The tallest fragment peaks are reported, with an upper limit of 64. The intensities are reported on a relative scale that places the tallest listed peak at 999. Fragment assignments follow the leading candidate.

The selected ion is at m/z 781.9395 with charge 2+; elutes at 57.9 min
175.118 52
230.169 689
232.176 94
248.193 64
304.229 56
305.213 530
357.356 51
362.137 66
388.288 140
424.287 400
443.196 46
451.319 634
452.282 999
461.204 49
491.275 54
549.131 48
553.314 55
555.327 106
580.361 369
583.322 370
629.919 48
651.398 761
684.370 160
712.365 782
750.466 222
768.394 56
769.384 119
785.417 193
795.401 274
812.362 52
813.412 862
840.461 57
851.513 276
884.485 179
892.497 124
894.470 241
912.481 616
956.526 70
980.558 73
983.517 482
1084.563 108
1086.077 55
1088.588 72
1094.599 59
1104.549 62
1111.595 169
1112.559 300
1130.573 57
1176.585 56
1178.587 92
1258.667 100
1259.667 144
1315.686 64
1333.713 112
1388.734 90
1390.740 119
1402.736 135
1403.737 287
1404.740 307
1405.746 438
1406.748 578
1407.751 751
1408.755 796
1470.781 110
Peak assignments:
451.32 y1
580.36 y2
651.40 y3
750.47 y4
851.51 y5
980.56 y6
1111.60 y7
452.28 b1
583.32 b2
712.37 b3
813.41 b4
912.48 b5
983.52 b6
1112.56 b7
795.40 b4-H2O
894.47 b5-H2O
424.29 a1
555.33 a2
684.37 a3
785.42 a4
884.49 a5
1084.56 a7
362.14 int. MET
461.20 int. METV
305.21 whole tag
Call: (tmtpro)-FMETVAEK(tmtpro) (confidence 0.99)
Chemical formula: C58[13C]14H117N11[15N]4O20S | Intensity explained: 59% | Cleavages seen: 7 of 7 | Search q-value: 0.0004 | Protein match: Clusterin (CLU, P10909) | Location: 430-437

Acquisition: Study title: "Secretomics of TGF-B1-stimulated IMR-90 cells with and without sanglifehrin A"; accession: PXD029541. Sampled organism(s): Homo sapiens. Digestion of the proteins employed trypsin.